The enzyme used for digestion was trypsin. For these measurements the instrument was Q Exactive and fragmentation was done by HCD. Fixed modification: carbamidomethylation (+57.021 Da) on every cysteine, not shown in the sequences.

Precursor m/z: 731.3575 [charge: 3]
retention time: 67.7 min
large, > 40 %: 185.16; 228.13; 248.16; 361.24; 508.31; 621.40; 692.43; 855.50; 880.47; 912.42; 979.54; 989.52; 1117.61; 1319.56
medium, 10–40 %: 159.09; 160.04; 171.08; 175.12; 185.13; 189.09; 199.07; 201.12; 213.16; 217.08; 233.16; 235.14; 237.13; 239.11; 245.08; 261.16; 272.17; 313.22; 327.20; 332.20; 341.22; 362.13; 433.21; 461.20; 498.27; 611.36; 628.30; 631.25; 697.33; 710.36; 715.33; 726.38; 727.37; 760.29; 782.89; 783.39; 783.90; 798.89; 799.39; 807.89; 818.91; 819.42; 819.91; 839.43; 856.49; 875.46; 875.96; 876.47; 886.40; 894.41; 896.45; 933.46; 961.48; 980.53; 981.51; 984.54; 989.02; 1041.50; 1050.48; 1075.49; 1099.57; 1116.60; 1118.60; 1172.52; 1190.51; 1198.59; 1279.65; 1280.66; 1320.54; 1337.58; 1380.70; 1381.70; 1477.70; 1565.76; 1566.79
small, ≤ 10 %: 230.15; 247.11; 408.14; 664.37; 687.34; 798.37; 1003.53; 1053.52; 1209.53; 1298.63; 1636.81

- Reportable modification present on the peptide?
  None to report.

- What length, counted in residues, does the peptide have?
  Peptide length = 18 residues.

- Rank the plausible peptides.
  - ESYVVHTNYDEYAIFLTK | confident

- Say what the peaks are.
  189.09 a2 | 199.07 b2-H2O | 217.08 b2 | 230.15 y2-H2O | 248.16 y2 | 332.20 internal AIF | 361.24 y3 | 362.13 b3-H2O | 408.14 internal YDE | 461.20 b4-H2O | 508.31 y4 | 621.40 y5 | 692.43 y6 | 697.33 b6-H2O | 715.33 b6 | 798.37 b7-H2O | 798.89 y13-H2O^2 | 799.39 y13-H2O^2 13C | 807.89 y13^2 | 855.50 y7 | 912.42 b8-H2O | 984.54 y8 | 1075.49 b9-H2O | 1099.57 y9 | 1190.51 b10-H2O | 1319.56 b11-H2O | 1320.54 b11-NH3

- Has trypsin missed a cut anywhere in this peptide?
  The peptide contains none.

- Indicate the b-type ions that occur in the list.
  b2 and b6.